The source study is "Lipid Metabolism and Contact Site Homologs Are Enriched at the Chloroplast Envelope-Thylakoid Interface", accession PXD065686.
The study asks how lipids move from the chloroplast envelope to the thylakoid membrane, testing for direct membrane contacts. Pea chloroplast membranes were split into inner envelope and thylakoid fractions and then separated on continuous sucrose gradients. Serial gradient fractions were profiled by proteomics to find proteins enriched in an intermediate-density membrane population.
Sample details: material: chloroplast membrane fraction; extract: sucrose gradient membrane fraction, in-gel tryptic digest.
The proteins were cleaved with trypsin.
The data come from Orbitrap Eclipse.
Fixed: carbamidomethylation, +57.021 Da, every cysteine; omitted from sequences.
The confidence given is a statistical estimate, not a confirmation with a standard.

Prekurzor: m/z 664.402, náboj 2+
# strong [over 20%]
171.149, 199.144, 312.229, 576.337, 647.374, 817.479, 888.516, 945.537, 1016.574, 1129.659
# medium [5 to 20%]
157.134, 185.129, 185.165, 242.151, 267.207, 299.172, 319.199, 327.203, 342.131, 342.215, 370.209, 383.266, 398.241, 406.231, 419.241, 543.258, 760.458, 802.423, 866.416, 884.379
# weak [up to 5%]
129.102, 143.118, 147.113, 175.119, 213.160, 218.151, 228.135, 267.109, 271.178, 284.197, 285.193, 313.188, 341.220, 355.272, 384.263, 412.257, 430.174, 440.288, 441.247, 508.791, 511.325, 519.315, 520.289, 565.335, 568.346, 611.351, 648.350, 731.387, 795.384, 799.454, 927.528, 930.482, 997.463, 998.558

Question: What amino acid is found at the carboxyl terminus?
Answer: K, that is, lysine.

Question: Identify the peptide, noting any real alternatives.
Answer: VVIAGAGLAGLSTAK
Assignment confidence: very strong

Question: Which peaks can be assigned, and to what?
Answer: 129.102: y1-H2O+ | 147.113: y1+ | 157.134: int(IA-CO) | 171.149: a2+ | 185.129: int(IA) | 185.165: int(VI-CO) | 199.144: b2+ | 213.160: int(VI) | 218.151: y2+ | 242.151: int(IAG) | 284.197: int(VIA) | 299.172: int(GAGL) | 312.229: b3+ | 313.188: int(IAGA) | 319.199: y3+ | 341.220: int(VIAG) | 355.272: a4+ | 383.266: b4+ | 406.231: y4+ | 440.288: b5+ | 508.791: y12++ | 511.325: b6+ | 519.315: y5+ | 565.335: y13++ | 568.346: b7+ | 576.337: y6+ | 647.374: y7+ | 760.458: y8+ | 817.479: y9+ | 888.516: y10+ | 927.528: y11-H2O+ | 945.537: y11+ | 998.558: y12-H2O+ | 1016.574: y12+ | 1129.659: y13+

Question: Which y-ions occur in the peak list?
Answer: y1, y2, y3, y4, y5, y6, y7, y8, y9, y10, y11, y12 and y13.

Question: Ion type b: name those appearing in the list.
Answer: b2, b3, b4, b5, b6 and b7.